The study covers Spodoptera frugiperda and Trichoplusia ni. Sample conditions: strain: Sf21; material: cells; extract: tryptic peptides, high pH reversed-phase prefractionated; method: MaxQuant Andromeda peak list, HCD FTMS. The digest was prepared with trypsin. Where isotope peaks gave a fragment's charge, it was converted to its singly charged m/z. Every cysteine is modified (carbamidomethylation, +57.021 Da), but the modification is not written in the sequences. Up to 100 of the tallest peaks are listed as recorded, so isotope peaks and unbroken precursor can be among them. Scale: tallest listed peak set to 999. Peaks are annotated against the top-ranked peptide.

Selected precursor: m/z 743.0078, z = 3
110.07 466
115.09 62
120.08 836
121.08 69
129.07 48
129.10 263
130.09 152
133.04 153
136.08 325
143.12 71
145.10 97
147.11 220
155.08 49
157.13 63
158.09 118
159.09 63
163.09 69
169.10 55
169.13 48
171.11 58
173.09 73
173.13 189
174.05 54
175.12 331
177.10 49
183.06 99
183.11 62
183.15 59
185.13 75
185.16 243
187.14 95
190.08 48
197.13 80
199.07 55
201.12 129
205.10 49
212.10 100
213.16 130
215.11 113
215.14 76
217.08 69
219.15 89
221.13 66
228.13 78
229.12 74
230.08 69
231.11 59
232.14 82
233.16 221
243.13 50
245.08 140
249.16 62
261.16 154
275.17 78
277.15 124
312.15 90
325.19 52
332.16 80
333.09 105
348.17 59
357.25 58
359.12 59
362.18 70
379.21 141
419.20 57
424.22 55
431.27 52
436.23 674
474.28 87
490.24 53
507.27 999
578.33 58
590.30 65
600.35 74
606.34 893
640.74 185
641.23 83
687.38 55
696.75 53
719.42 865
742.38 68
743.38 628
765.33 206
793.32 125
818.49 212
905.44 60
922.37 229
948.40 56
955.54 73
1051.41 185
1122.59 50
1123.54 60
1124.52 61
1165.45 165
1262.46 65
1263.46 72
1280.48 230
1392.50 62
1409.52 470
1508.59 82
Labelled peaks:
m/z 175.12: y1 +R
m/z 232.14: y2 +G
m/z 379.21: y3 +F
m/z 436.23: y4 +G
m/z 507.27: y5 +A
m/z 606.34: y6 +V
m/z 719.42: y7 +L
m/z 818.49: y8 +V
m/z 333.09: b3 +DGC
m/z 793.32: b7
m/z 922.37: b8 +E
m/z 1051.41: b9 +E
m/z 1165.45: b10 +N
m/z 1280.48: b11 +D
m/z 640.74: b11++
m/z 1409.52: b12 +E
m/z 1508.59: b13 +V
m/z 158.09: y1-NH3
m/z 215.11: y2-NH3
m/z 419.20: y4-NH3
m/z 490.24: y5-NH3
m/z 1263.46: b11-NH3
m/z 1392.50: b12-NH3
m/z 696.75: b12-NH3++
m/z 765.33: a7
m/z 129.07: int(AG)
m/z 143.12: int(VA-CO)
m/z 171.11: int(VA)
m/z 177.10: int(GF-CO)
m/z 185.16: int(VL-CO)
m/z 201.12: int(EV-CO)
m/z 205.10: int(GF)
m/z 213.16: int(VL)
m/z 215.14: int(IE-CO)
m/z 217.08: int(DE-CO)
m/z 228.13: int(VAG)
m/z 229.12: int(EV)
m/z 230.08: int(ND)
m/z 243.13: int(IE)
m/z 245.08: int(DE)
m/z 348.17: int(LN[-17.0265]H)
m/z 359.12: int(END)
m/z 110.07: imm(H)
m/z 120.08: imm(F)
m/z 133.04: imm(C(cam))
m/z 121.08: imm(F) M+1
Potential peptides:
1. DGCLN[-17.0265]HIEENDEVLVAGFGR	70%
Neutral mass: 2226.002 Da